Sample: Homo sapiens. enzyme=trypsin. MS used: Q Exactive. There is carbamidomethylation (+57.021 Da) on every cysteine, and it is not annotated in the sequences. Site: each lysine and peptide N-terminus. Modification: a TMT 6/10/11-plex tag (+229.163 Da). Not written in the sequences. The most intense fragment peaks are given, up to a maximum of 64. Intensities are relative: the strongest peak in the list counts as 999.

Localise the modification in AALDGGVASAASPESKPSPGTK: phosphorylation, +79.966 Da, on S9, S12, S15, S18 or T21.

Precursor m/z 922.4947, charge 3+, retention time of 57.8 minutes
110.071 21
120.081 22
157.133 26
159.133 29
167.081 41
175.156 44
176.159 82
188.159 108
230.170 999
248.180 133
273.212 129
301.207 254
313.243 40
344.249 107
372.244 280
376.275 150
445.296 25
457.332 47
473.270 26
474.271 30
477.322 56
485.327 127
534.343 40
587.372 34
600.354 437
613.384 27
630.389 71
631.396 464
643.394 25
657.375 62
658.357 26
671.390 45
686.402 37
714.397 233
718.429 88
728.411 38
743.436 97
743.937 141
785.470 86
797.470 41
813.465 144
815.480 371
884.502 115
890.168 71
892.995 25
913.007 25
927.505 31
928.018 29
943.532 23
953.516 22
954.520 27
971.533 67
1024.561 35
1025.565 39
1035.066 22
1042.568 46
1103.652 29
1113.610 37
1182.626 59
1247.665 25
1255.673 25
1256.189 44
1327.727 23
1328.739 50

When tested against b9 at 971.533, b10 at 1042.568 and b11 at 1113.610, the placement at S12 holds and the placement at S9 does not. With the modification on S12 there is a fit to y8(2+) at 630.389 and y10(2+) at 743.436; with it on S15 there is not. Checked against y5 at 718.429, y10(2+) at 743.436 and y6 at 815.480: S12 fits, no fit for S18. S12 carries the modification: AALDGGVASAAS[Phospho]PESKPSPGTK.

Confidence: 99%
Matched peaks: whole tag at 230.170 | a1 at 273.212 | b1 at 301.207 | a2 at 344.249 | b2 at 372.244 | y1 at 376.275 | internal SK at 445.296 | a3 at 457.332 | y2 at 477.322 | b3 at 485.327 | y3 at 534.343 | b4 at 600.354 | y4-18 at 613.384 | y8(2+) at 630.389 | y4 at 631.396 | b5 at 657.375 | internal PESK at 671.390 | y9-17(2+) at 686.402 | b6 at 714.397 | y5 at 718.429 | y10(2+) at 743.436 | y10(2+)+i at 743.937 | a7 at 785.470 | y6-18 at 797.470 | b7 at 813.465 | y6 at 815.480 | b8 at 884.502 | y15-98(2+) at 928.018 | b9-18 at 953.516 | b9 at 971.533 | b10-18 at 1024.561 | b10-18+i at 1025.565 | b10 at 1042.568 | b11 at 1113.610 | b12-98 at 1182.626